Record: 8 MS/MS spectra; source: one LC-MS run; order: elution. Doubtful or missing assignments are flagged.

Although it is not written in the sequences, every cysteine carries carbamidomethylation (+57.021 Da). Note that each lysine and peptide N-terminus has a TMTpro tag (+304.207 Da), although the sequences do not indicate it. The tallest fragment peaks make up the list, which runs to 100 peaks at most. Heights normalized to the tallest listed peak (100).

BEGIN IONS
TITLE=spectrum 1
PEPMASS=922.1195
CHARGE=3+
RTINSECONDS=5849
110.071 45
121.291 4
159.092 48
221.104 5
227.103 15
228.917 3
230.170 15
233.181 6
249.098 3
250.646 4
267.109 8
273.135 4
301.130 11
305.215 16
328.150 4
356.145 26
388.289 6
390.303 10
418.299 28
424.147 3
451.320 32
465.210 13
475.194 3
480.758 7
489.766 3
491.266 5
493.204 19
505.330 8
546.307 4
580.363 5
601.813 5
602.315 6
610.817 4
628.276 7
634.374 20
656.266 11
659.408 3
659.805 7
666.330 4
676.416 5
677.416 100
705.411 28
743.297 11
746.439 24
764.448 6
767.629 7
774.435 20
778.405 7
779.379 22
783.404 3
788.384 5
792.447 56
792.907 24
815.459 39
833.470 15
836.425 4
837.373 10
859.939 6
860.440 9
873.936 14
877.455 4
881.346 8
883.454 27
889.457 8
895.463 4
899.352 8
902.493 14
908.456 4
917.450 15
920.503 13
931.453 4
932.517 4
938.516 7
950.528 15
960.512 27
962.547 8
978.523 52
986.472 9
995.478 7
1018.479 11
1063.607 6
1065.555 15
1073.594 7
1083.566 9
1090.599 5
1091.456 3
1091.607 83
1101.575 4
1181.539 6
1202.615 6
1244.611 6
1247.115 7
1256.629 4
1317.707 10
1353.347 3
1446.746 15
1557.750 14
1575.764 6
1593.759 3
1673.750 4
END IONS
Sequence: ISEASWLPEEHYSSS[Phospho]PEK (possible) / ISEASWLPEEHYSS[Phospho]SPEK (possible)
The fragments leave the site open.
Peaks accounted for for the leading candidate:
mz,ion
677.416,y3
1091.607,b7
792.447,b5
978.523,b6
159.092,imm(W)
110.071,imm(H)
451.320,y1
418.299,b1
705.411,b4
960.512,b6-H2O
356.145,PEE internal
746.439,y4-H3PO4
634.374,b3
774.435,b5-H2O
493.204,PEEH internal
305.215,cleaved tag
833.470,y5-H3PO4
917.450,b13++
950.528,a6
1446.746,b10
227.103,PE internal
873.936,b12++
920.503,y6-H3PO4
743.297,PEEHYS internal
656.266,PEEHY internal
1018.479,y6
301.130,HY internal
390.303,a1
837.373,y11++
1317.707,b9
1083.566,y7-H3PO4
505.330,b2
267.109,EH internal
889.457,parent-H3PO4+++
659.805,y8++
995.478,b15-H3PO4++
1073.594,b7-H2O
1063.607,a7
1181.539,y7
1575.764,y11-H3PO4
764.448,a5
580.363,y2
788.384,y11-H3PO4++
1673.750,y11
931.453,y5
610.817,y8-H3PO4++
273.135,HY-CO internal
908.456,b13-H2O++
659.408,y3-H2O
783.404,b11-H2O++
249.098,EH-H2O internal
475.194,HYSS internal

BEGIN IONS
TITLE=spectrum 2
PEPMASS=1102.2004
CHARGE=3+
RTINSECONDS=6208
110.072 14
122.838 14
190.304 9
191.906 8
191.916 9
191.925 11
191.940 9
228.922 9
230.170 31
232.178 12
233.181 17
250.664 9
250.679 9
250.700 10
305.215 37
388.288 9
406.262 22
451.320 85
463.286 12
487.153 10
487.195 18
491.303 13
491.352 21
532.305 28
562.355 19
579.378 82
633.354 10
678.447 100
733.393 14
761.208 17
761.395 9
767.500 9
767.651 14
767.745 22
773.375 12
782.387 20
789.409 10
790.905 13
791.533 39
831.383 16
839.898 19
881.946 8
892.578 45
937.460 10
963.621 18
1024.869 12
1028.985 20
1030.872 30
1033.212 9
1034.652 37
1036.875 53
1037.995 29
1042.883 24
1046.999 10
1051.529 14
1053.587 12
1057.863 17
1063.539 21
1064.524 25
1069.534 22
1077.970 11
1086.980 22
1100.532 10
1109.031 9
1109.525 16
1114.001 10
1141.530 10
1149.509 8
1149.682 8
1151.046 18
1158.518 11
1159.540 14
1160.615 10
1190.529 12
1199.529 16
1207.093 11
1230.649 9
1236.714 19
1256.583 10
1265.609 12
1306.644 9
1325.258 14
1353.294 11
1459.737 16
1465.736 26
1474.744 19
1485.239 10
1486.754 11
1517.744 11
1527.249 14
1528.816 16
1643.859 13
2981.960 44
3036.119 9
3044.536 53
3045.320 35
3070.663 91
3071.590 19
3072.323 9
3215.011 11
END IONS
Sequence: TGS[Phospho]TSS[Phospho]KEDDYESDAATIVQK (possible) / TGS[Phospho]TS[Phospho]SKEDDYESDAATIVQK (unlikely) / TGST[Phospho]S[Phospho]SKEDDYESDAATIVQK (unlikely) / TGST[Phospho]SS[Phospho]KEDDYESDAATIVQK (unlikely)
The fragments leave the site open.
Peaks accounted for for the leading candidate:
mz,ion
678.447,y3
451.320,y1
579.378,y2
892.578,y5
791.533,y4
1034.652,y7
305.215,cleaved tag
532.305,b3-H3PO4
1086.980,b14-H3PO4++
1069.534,parent-H3PO4+++
406.262,b1
782.387,b9-H3PO4++
562.355,y2-NH3
839.898,b10-H3PO4++
1236.714,y9
963.621,y6
1528.816,y11
1643.859,y12
463.286,b2
633.354,b4-H3PO4
1160.615,y15++
1149.682,y8

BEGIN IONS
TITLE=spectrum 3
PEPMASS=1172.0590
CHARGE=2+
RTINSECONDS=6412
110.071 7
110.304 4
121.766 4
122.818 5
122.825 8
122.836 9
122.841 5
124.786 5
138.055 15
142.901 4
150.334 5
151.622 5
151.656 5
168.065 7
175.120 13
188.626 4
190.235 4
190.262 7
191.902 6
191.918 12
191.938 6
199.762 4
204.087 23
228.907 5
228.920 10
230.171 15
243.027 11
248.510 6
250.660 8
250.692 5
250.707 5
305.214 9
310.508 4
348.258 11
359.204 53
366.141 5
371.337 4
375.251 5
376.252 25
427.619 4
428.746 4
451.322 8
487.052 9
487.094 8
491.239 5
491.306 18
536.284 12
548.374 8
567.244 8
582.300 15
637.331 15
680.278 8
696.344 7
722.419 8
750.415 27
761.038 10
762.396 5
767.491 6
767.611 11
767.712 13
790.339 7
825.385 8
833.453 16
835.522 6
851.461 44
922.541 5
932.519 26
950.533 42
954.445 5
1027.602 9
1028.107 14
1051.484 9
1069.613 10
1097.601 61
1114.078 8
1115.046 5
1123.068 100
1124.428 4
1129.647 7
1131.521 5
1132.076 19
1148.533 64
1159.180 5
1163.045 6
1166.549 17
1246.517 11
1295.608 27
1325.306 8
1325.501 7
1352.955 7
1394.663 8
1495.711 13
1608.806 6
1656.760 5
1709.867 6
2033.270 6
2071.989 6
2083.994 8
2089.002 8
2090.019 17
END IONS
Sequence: ACTLTVFPPEENPGS[Phospho]PSR (confident)
Peaks accounted for:
mz,ion
1123.068,parent-H3PO4++
1148.533,y11-H3PO4
1097.601,b7
359.204,y3
851.461,b5
950.533,b6
750.415,b4
1295.608,y12-H3PO4
932.519,b6-H2O
376.252,b1
833.453,b5-H2O
637.331,b3
582.300,y6-H3PO4
1495.711,y14-H3PO4
175.120,y1
536.284,b2
1246.517,y11
348.258,a1
305.214,cleaved tag
1051.484,y10-H3PO4
722.419,a4
680.278,y6
567.244,PPEEN internal
1394.663,y13-H3PO4
825.385,y8-H3PO4
696.344,y7-H3PO4
1608.806,y15-H3PO4
1709.867,y16-H3PO4
1163.045,parent-H2O++
922.541,a6

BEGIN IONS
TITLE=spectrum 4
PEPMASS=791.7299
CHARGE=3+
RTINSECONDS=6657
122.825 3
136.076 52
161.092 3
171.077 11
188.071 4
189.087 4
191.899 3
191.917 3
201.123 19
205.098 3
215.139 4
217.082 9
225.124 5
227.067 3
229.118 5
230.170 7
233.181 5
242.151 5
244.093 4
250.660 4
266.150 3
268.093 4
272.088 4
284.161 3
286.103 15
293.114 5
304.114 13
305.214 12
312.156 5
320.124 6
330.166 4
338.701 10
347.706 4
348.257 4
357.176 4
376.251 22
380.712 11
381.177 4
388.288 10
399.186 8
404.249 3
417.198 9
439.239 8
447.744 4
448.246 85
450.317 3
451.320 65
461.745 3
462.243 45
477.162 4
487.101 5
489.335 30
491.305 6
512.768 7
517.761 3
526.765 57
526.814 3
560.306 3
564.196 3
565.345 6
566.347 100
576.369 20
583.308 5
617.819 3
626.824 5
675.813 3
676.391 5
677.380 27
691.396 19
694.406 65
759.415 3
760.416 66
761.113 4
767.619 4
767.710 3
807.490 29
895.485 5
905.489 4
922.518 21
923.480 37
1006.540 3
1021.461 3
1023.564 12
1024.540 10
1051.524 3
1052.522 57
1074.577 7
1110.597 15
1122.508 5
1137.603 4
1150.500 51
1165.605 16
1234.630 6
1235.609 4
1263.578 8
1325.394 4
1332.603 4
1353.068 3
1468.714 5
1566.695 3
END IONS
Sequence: ALSDS[Phospho]YELSTDLQDK (confident)
Peaks accounted for:
mz,ion
566.347,y2
760.416,b5-H3PO4
451.320,y1
694.406,y3
1052.522,b7-H3PO4
136.076,imm(Y)
1150.500,b7
923.480,b6-H3PO4
489.335,b2
807.490,y4
677.380,y3-NH3
376.251,b1
922.518,y5
576.369,b3
201.123,LS internal
691.396,b4
1165.605,b8-H3PO4
1110.597,y7
286.103,STD-H2O internal
304.114,STD internal
1023.564,y6
305.214,cleaved tag
171.077,ST-H2O internal
338.701,y3-H2O++
417.198,LSTD internal
217.082,TD internal
1263.578,b8
1122.508,a7
676.391,y3-H2O
229.118,DL internal
312.156,ELS-H2O internal
242.151,LQ internal
1468.714,b11-H3PO4
293.114,YE internal
905.489,y5-NH3
244.093,QD internal
330.166,ELS internal
348.257,a1
189.087,ST internal
1332.603,b9-H2O
357.176,DLQ internal
347.706,y3++
1566.695,b11
1006.540,y6-NH3
1021.461,b6
161.092,ST-CO internal
404.249,y4++

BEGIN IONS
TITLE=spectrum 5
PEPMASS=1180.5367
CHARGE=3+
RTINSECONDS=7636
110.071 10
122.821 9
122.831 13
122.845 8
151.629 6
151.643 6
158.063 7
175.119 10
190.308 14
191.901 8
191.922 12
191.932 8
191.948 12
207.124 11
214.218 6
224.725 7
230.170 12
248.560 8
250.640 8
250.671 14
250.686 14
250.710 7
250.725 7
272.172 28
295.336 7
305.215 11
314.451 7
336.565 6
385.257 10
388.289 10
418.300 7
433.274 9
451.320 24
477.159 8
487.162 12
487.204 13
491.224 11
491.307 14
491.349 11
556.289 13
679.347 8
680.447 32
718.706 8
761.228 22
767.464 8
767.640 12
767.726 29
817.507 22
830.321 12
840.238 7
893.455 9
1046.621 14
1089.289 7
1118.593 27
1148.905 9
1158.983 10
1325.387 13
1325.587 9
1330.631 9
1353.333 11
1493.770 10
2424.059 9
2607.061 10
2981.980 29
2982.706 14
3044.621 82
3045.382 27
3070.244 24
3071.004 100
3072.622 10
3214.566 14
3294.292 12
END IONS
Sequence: QDS[Phospho]DSDVVDVEDTEQDFIGEDHPVVIPR (likely) / QDSDS[Phospho]DVVDVEDTEQDFIGEDHPVVIPR (unlikely)
The fragments leave the site open.
Peaks accounted for for the leading candidate:
mz,ion
680.447,y6
272.172,y2
1118.593,y10
817.507,y7
830.321,b4
305.215,cleaved tag
110.071,imm(H)
175.119,y1
385.257,y3
1493.770,y13
433.274,b1

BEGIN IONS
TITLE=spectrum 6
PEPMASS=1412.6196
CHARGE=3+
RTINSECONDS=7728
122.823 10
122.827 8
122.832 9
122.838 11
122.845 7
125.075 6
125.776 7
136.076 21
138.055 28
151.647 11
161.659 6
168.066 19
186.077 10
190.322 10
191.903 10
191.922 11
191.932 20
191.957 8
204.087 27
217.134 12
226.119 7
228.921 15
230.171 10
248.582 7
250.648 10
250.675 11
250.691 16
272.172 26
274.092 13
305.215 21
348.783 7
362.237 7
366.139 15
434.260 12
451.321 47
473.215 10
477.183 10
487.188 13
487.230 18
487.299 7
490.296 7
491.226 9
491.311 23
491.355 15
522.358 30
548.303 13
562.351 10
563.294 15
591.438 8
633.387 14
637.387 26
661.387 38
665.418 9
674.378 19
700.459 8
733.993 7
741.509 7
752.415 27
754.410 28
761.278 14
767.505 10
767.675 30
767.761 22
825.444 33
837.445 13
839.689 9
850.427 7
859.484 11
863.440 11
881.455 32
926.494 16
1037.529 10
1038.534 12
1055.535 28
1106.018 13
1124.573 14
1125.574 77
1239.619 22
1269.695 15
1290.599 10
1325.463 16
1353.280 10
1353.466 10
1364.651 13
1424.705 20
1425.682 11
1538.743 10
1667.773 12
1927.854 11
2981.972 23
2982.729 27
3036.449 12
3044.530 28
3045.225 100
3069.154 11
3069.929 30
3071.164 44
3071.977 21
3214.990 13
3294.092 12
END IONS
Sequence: GQTYATEWS[Phospho]DDESGNPFGGNEANGGANPFEDDAK (likely) / GQTYATEWSDDES[Phospho]GNPFGGNEANGGANPFEDDAK (unlikely)
The fragments leave the site open.
Peaks accounted for for the leading candidate:
mz,ion
1125.574,y7
451.321,y1
825.444,b5
881.455,y5
522.358,y2
754.410,b4
1055.535,b7
752.415,y4
637.387,y3
1239.619,y8
136.076,imm(Y)
305.215,cleaved tag
1424.705,y11
926.494,b6
563.294,y7++
1106.018,y19++
1038.534,b7-H2O M+1
863.440,y5-H2O
1538.743,y12
1037.529,b7-H2O
473.215,PFGGN internal
490.296,b2
362.237,b1

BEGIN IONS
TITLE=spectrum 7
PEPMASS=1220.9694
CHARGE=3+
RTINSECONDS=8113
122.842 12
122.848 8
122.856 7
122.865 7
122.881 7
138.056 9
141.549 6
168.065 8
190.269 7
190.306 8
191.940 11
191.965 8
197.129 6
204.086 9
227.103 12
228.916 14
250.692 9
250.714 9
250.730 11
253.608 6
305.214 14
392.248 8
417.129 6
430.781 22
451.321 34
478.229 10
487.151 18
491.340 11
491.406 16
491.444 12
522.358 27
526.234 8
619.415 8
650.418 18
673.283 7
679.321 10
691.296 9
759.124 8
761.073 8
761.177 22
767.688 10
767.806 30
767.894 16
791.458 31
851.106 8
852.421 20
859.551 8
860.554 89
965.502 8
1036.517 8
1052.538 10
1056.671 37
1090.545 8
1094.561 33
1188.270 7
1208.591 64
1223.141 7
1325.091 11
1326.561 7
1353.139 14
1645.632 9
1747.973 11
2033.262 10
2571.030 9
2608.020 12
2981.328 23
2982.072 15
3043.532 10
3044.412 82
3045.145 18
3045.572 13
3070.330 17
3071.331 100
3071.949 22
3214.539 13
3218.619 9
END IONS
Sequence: STCAQLENPSVETLPES[Phospho]TFEPVPIQAK (unlikely) / STCAQLENPS[Phospho]VETLPESTFEPVPIQAK (unlikely) / STCAQLENPSVETLPEST[Phospho]FEPVPIQAK (unlikely) / STCAQLENPSVET[Phospho]LPESTFEPVPIQAK (unlikely)
The fragments leave the site open.
Peaks accounted for for the leading candidate:
mz,ion
860.554,y5
1208.591,b8
1056.671,y7
451.321,y1
522.358,y2
430.781,y5++
852.421,b5
650.418,y3
305.214,cleaved tag
965.502,b6
392.248,b1
1090.545,y26+++

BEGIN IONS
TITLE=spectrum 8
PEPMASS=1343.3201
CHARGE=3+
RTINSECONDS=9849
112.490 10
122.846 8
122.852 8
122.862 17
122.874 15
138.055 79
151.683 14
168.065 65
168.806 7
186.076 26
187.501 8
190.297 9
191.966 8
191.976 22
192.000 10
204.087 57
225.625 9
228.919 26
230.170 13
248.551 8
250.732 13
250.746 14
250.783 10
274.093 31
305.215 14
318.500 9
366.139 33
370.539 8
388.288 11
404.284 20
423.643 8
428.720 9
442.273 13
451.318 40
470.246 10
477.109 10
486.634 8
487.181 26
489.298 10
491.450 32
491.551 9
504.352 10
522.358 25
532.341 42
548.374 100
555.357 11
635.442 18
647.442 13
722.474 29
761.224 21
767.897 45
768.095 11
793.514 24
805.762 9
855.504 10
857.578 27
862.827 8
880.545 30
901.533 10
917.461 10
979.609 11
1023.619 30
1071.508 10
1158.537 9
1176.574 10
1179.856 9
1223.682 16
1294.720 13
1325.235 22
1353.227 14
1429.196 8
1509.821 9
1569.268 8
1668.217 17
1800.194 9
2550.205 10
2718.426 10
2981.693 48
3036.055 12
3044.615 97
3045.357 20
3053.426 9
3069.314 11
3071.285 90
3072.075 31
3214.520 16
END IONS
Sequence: HLSNVS[Phospho]STGSIDM[Oxidation]VDS[Phospho]PQLATLADEVSASLAK (unlikely) / HLSNVSS[Phospho]TGSIDM[Oxidation]VDS[Phospho]PQLATLADEVSASLAK (unlikely) / HLSNVSSTGS[Phospho]IDM[Oxidation]VDS[Phospho]PQLATLADEVSASLAK (unlikely) / HLSNVSSTGSIDM[Oxidation]VDS[Phospho]PQLAT[Phospho]LADEVSASLAK (unlikely)
The fragments leave the site open.
Peaks accounted for for the leading candidate:
mz,ion
451.318,y1
880.545,y6
722.474,y4
522.358,y2
793.514,y5
635.442,y3
1223.682,y9
305.215,cleaved tag
1294.720,y10
442.273,b1
979.609,y7
555.357,b2
855.504,b5
1158.537,y30+++

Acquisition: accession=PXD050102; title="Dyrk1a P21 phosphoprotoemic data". The sample was obtained from Mus musculus. Recorded for this sample: material: whole brain; time: postnatal day 21; extract: phosphopeptide immunoaffinity enrichment. Cleavage enzyme: trypsin. These are HCD spectra acquired on Orbitrap Fusion.